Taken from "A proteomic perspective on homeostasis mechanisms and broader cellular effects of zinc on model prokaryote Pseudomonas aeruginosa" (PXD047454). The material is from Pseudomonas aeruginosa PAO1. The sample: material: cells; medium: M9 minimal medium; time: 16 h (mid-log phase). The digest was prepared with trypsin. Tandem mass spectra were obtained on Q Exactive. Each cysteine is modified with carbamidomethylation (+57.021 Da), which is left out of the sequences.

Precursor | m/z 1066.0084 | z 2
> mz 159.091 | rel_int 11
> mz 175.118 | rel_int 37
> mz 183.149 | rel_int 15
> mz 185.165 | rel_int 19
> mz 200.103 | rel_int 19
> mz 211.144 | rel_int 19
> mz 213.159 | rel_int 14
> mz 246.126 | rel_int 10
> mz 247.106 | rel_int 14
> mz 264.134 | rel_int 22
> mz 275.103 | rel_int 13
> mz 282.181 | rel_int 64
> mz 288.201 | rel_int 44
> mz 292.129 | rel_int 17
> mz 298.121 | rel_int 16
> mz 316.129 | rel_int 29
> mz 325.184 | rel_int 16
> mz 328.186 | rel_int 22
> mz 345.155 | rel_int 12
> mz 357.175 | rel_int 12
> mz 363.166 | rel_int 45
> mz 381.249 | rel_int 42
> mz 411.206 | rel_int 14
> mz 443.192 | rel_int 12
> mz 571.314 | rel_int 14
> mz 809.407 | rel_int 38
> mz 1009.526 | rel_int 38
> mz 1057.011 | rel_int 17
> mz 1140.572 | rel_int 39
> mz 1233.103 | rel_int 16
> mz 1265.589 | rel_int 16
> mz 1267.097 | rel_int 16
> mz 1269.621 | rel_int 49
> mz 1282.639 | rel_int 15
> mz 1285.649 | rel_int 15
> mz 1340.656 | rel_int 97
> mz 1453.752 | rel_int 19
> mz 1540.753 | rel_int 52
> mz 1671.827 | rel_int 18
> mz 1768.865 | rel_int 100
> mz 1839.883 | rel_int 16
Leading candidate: QYAPMSIAEMSLSLYAAER [high]
Modified residues: none
Precursor error: -4.8 ppm
Bonds covered: 11 of 18
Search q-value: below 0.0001
Protein match: ATP synthase subunit alpha (atpA, Q9HT18)
Location: 436-454
Organism: Pseudomonas aeruginosa
Assigned peaks:
ion	m/z
y1	175.118
a2	264.134
b2-NH3	275.103
b2	292.129
int PMS-H2O	298.121
int PMS	316.129
b3-H2O	345.155
b3	363.166
b4-NH3	443.192
y7	809.407
y9	1009.526
p-H2O++	1057.011
y10	1140.572
y11	1269.621
y12	1340.656
y13	1453.752
y14	1540.753
y15	1671.827
y16	1768.865
y17	1839.883